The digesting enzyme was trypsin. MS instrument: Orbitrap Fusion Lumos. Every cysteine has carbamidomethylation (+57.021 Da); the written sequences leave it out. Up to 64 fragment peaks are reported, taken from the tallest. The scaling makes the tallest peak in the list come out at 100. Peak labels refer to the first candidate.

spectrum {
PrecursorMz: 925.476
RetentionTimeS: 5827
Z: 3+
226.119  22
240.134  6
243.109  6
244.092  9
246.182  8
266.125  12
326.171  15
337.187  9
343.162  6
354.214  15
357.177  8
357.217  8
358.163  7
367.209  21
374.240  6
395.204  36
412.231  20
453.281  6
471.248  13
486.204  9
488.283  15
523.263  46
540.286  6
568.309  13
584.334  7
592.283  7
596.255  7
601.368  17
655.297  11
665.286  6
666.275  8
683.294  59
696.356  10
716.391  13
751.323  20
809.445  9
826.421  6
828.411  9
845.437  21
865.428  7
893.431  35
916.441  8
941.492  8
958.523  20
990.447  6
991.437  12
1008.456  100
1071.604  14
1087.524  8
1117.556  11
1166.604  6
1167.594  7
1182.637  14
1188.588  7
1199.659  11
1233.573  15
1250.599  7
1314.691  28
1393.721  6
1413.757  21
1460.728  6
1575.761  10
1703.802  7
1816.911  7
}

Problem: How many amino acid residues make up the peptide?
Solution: A total of 24 residues.

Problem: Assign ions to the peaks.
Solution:
  246.182 y(2) +VK
  374.240 y(3) +Q
  488.283 y(4) +N
  601.368 y(5) +L
  716.391 y(6) +D
  845.437 y(7) +E
  958.523 y(8) +L
  1071.604 y(9) +L
  1199.659 y(10) +Q
  1314.691 y(11) +D
  1413.757 y(12) +V
  941.492 y(16)++
  395.204 b(4)
  523.263 b(5) +Q
  683.294 b(6) +C
  893.431 b(8) +PI
  1008.456 b(9) +D
  1233.573 b(11) +PQ
  1460.728 b(13) +KV
  1575.761 b(14) +D
  1703.802 b(15) +Q
  1816.911 b(16) +L
  1087.524 b(19)++ +LED
  357.217 y(3)-NH3
  584.334 y(5)-NH3
  828.411 y(7)-NH3
  1182.637 y(10)-NH3
  240.134 b(3)-H2O
  665.286 b(6)-H2O
  990.447 b(9)-H2O
  991.437 b(9)-NH3
  367.209 a(4)
  655.297 a(6)
  226.119 int(PQ)
  243.109 int(NQ)
  244.092 int(DQ)
  266.125 int(HQ)
  326.171 int(PID)
  343.162 int(VDQ)
  354.214 int(PQK)
  357.177 int(DQL)
  358.163 int(LED)
  453.281 int(PQKV)
  471.248 int(LLED)
  486.204 int(CPID)
  568.309 int(PQKVD)

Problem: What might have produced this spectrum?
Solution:
  SGLHQCPIDPQKVDQLLEDLNQVK	0.99

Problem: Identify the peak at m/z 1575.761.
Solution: At m/z 1575.761: b(14), corresponding to the first 14 residues (SGLHQCPIDPQKVD), charge 1+.

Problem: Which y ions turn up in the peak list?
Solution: y2, y3, y4, y5, y6, y7, y8, y9, y10, y11, y12 and y16.

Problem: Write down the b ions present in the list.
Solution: b4, b5, b6, b8, b9, b11, b13, b14, b15, b16 and b19.